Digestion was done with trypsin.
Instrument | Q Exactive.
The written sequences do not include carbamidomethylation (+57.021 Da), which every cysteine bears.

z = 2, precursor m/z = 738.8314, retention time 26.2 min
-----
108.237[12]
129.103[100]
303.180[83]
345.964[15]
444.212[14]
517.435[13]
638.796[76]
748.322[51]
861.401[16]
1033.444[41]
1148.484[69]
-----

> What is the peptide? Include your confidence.
* AEKDGDISQDDQR 99%

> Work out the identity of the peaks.
y2 303.180
b4 444.212
y11 2+ 638.796
y6 748.322
y7 861.401
y9 1033.444
y10 1148.484

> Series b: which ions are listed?
b4.

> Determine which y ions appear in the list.
y2, y6, y7, y9, y10 and y11.

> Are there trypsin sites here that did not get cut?
1, C-terminal to K3.